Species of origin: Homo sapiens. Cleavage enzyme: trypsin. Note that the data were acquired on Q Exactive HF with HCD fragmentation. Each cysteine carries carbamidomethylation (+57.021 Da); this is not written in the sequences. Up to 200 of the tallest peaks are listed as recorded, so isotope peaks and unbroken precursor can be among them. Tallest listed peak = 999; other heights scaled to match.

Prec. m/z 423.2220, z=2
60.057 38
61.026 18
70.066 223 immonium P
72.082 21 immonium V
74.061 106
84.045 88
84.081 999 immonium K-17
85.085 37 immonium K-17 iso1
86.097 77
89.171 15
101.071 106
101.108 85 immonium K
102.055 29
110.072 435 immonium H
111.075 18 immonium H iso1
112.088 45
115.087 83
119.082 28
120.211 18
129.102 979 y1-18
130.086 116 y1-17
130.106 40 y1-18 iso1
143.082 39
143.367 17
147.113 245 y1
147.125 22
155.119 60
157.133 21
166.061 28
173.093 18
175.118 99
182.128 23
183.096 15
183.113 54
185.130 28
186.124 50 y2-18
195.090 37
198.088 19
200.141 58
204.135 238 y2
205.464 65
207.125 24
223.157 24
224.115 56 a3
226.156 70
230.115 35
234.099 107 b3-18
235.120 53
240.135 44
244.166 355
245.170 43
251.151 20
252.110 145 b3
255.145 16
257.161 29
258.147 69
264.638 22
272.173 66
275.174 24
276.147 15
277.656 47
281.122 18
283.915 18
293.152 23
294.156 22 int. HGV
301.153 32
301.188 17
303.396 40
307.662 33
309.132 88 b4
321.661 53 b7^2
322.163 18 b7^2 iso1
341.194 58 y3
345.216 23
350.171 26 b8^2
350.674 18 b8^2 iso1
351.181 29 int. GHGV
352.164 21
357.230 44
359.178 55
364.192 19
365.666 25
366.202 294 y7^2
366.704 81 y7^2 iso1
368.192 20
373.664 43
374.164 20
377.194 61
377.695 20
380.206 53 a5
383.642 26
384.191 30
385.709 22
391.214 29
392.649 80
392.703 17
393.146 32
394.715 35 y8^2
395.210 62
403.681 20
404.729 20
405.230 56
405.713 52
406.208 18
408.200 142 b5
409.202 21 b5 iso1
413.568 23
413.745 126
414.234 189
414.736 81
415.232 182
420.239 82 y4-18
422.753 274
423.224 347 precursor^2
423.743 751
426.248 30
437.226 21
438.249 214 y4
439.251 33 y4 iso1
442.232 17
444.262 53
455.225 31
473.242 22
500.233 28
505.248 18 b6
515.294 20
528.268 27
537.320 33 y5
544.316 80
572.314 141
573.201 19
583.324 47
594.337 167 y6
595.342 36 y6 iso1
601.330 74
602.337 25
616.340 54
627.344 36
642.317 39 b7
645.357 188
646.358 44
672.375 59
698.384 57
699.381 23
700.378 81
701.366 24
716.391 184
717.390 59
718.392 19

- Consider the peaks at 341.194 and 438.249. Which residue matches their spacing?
  Gap of 97.055 observed, consistent with residue mass 97.053 for proline (P).

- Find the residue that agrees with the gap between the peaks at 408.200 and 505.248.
  Difference 97.048, in line with proline (P) (residue mass 97.053).

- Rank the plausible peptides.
  GGHGVPHGK (very strong)

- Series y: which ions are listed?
  y1, y2, y3, y4, y5, y6, y7 and y8.

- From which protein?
  Centrosomal protein of 170 kDa (CEP170, Q5SW79), residues 432 to 440.